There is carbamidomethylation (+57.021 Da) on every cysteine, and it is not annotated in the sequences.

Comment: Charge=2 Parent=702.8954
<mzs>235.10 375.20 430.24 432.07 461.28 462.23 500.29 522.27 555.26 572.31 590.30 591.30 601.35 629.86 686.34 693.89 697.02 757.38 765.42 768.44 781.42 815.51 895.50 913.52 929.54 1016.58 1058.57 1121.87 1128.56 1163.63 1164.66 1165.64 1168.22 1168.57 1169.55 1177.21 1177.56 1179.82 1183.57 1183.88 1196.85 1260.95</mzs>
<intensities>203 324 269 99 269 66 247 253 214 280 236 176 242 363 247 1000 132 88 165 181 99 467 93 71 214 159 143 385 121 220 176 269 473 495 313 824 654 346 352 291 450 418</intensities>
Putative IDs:
- QLFSNIIQNSLK	uncertain, 50%
- QLFSNLIQNSLK	uncertain, 50%
The I/L forms fit the peaks equally well.
Observed mass: 1403.776 Da
Peak assignments, taking the likeliest candidate:
461.28,y(4)
500.29,y(9)-NH3++
572.31,y(5)-NH3
590.30,b(5)
629.86,y(11)-H2O++
686.34,b(6)-NH3
693.89,precursor-H2O++
815.51,y(7)
929.54,y(8)
1016.58,y(9)
1058.57,b(9)
1128.56,b(10)-NH3
1163.63,y(10)

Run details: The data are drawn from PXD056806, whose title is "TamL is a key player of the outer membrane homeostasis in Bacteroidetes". Sample from Flavobacterium johnsoniae. Sample details: medium: CYE medium. enzyme=trypsin. Spectra were acquired on timsTOF Pro.